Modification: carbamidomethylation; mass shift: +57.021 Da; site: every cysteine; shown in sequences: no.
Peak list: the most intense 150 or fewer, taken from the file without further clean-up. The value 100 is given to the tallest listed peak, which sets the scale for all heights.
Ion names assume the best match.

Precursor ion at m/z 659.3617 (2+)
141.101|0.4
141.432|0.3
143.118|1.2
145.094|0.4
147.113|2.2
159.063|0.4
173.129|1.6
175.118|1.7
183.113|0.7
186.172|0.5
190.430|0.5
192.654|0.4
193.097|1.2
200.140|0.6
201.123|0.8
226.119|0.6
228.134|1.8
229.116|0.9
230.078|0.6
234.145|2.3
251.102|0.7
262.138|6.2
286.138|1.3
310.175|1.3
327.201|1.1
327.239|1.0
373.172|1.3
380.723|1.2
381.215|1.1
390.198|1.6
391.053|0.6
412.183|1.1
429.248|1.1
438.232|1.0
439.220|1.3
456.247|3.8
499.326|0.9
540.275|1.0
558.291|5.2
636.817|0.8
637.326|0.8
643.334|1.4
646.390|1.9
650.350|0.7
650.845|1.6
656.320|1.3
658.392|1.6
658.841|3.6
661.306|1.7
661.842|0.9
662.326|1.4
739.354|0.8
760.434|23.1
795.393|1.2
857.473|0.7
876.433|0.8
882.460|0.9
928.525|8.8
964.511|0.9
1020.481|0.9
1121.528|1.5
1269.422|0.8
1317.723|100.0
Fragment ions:
147.11,y1+ +K
262.14,y2+ +D
390.20,y3+ +Q
558.29,y5+ +PA
327.24,b3+ +AVK[Dimethyl]
499.33,b5+ +AT
646.39,b6+ +F
760.43,b7+ +N
380.72,b7++
429.25,b8++ +P
928.53,b9+ +A
373.17,y3-NH3+
540.28,y5-H2O+
456.25,b9-NH3++
143.12,a2+
650.35,precursor-H2O++
650.85,precursor-NH3++
1317.72,precursor+
412.18,int. PAQD
Top hit: AVK[Dimethyl]ATFNPAQDK (fairly high)
PTMs: dimethylation on K3
Chemical formula: C59H96N16O18
Monoisotopic mass: 1316.7089 Da
Error: -0.0 ppm
Bonds covered: 8 of 11

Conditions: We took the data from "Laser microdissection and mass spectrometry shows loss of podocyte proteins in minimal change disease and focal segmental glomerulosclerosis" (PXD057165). organism=Homo sapiens. Conditions of this sample: material: kidney glomeruli (laser-microdissected, FFPE biopsy); clinical group: primary focal segmental glomerulosclerosis. Digestion protease: trypsin. Spectra were acquired on Q Exactive.